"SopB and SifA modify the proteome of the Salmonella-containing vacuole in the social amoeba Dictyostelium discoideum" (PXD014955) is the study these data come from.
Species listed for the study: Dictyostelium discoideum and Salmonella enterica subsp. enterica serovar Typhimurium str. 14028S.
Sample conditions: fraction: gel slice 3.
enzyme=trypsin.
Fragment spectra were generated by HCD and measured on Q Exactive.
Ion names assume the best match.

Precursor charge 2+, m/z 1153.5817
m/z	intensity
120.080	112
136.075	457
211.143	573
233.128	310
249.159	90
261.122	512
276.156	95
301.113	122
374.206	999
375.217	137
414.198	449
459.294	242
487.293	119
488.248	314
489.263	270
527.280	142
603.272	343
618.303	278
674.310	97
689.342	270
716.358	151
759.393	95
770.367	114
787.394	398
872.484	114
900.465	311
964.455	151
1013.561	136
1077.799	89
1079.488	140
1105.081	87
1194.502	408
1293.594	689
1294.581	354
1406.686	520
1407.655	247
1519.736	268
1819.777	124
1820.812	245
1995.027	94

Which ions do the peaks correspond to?
276.156 = y2 +EK; 375.217 = y3 +V; 489.263 = y4 +N; 618.303 = y5 +E; 689.342 = y6 +A; 964.455 = y8 +FQ; 1079.488 = y9 +D; 1194.502 = y10 +D; 1293.594 = y11 +V; 1406.686 = y12 +I; 1519.736 = y13 +L; 211.143 = b2 +LP; 374.206 = b3 +Y; 487.293 = b4 +I; 716.358 = b6 +ND; 787.394 = b7 +A; 900.465 = b8 +L; 1013.561 = b9 +I; 770.367 = b7-NH3; 459.294 = a4; 872.484 = a8; 233.128 = internal PY-CO; 261.122 = internal PY; 301.113 = internal NDA; 414.198 = internal INDA; 488.248 = internal PYIN; 603.272 = internal PYIND; 674.310 = internal PYINDA; 120.080 = Imm-F; 136.075 = Imm-Y

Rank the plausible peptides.
LPYINDALIVDDFQAENVEK
Chance of being right: 0.99
Also possible: none